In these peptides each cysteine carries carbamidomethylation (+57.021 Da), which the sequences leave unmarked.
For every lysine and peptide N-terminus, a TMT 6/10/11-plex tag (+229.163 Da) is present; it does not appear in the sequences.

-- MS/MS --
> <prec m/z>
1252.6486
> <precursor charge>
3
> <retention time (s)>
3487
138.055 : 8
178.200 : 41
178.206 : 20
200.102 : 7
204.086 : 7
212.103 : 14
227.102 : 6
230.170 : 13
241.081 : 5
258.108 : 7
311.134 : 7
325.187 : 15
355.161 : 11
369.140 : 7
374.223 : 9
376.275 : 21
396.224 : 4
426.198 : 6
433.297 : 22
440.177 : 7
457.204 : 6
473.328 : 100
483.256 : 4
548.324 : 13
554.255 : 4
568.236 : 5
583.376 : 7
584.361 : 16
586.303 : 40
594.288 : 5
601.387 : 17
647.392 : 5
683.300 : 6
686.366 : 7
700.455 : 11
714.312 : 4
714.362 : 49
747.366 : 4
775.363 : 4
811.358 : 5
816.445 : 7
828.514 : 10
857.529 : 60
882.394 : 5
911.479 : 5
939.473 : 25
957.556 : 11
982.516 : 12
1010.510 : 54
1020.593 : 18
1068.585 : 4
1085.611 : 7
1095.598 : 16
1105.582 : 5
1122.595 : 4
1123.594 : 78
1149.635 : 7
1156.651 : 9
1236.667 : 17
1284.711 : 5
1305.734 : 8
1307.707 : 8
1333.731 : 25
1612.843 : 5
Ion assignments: 473.328 -> y_2 | 1123.594 -> b_9 | 1010.510 -> b_8 | 714.362 -> b_5 | 586.303 -> b_4 | 1333.731 -> b_11 | 939.473 -> b_7 | 376.275 -> y_1 | 601.387 -> y_3 | 1095.598 -> a_9 | 584.361 -> y_3-NH3 | 325.187 -> internal-VQP | 230.170 -> cleaved tag | 982.516 -> a_8 | 700.455 -> y_4 | 957.556 -> y_6 | 355.161 -> internal-PEQ | 828.514 -> y_5 | 374.223 -> b_2 | 1156.651 -> y_8 | 1305.734 -> a_11 | 583.376 -> y_3-H2O | 686.366 -> a_5 | 258.108 -> internal-EQ | 200.102 -> internal-QA | 1085.611 -> y_7 | 227.102 -> internal-PE | 457.204 -> internal-EQAQ | 426.198 -> internal-PEQA | 683.300 -> internal-PEQAQE | 1105.582 -> b_9-H2O | 1284.711 -> y_9 | 1612.843 -> y_12 | 911.479 -> a_7 | 554.255 -> internal-PEQAQ | 1068.585 -> y_7-NH3
Match: GSPDQPQALPLPEQAQEQAQEQAQEQVQPK
Est. probability: 99%
Other possibilities: -
Molecular formula: C155[13C]8H261N43[15N]2O56
Calculated monoisotopic mass: 3754.9168 Da
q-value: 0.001
From protein: Apolipoprotein A-IV (Apoa4, P06728)
Taxon: Mus musculus
Order not fixed by the main ion series: G1-S2, P3-D4, P6-Q7, P10-L11, P12-Q18, A19-E21

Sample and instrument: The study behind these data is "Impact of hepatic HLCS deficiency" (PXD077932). The sample derives from Mus musculus. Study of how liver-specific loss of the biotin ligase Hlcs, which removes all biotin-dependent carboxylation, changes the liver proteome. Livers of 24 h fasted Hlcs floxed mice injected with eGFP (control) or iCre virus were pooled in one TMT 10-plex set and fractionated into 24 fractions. Recorded for this sample: run type: fraction series; material: liver; genotype: Hlcs floxed; time: 24 h fasted; tmt mix: eGFP-injected control and iCre-injected Hlcs liver knockout; fraction: 20. The digest was prepared with trypsin. Peptides were fragmented with HCD and the spectra were recorded on Orbitrap Fusion Lumos.